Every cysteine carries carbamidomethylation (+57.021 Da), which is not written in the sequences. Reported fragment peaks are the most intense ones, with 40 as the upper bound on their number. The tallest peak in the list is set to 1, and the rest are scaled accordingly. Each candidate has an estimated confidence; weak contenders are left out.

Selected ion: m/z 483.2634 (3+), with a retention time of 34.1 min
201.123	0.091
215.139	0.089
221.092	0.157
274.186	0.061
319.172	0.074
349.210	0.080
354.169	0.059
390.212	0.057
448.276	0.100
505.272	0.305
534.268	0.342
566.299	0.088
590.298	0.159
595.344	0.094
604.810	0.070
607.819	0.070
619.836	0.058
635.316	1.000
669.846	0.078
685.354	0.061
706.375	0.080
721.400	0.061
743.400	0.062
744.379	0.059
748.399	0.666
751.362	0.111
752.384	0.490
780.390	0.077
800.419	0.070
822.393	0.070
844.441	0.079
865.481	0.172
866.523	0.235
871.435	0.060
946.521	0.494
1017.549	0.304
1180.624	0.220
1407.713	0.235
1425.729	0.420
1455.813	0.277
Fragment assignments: y3 (319.17), y5 (505.27), b7 (743.40), b8 (844.44)
Match: GETLKDVTVSVSGR
Probability: 90%
Lower-ranked matches: -
Modifications: none; Molecular formula: C60H106N18O23; Calculated monoisotopic mass: 1446.7678 Da; Precursor error: +0.4 ppm; Residues whose order the peaks leave open: G1-V7, S10-V11, S12-R14

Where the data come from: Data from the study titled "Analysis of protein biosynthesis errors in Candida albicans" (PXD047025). The sample was taken from Candida albicans. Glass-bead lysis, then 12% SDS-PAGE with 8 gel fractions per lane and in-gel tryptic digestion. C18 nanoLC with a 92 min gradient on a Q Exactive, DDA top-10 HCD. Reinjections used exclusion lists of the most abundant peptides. Sample details: strain: T0; genotype: wild type; material: cells; medium: YPD; time: exponential phase (OD 1.0-1.5). Digestion of the proteins employed trypsin. Instrument: Q Exactive.